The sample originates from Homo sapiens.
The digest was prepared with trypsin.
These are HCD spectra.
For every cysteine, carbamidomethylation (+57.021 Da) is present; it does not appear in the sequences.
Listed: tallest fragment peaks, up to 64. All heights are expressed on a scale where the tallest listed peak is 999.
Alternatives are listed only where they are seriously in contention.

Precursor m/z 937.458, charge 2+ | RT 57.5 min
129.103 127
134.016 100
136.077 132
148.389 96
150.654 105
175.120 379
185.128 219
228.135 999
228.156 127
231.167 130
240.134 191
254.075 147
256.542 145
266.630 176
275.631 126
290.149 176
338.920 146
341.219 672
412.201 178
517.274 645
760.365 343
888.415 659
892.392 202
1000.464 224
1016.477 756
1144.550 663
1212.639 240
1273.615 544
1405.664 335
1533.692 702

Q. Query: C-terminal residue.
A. Arginine (R).

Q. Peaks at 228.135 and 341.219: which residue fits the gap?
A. A difference of 113.084 is observed; it matches leucine or isoleucine (L/I), residue mass 113.084.

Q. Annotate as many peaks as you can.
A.
175.120	y1
290.149	y2
517.274	y4
760.365	y6
888.415	y7
1016.477	y8
1144.550	y9
1273.615	y10
1533.692	y12
228.135	b2
341.219	b3

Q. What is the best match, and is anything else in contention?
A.
- (+43.01)-ALIEMEKQQQDQVDR (near certain)

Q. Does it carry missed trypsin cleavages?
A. Missed cleavages: 1; C-terminal to K7.

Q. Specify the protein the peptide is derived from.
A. Non-POU domain-containing octamer-binding protein (NONO, Q15233), residues 273 to 287.

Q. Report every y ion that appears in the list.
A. y1, y2, y4, y6, y7, y8, y9, y10 and y12.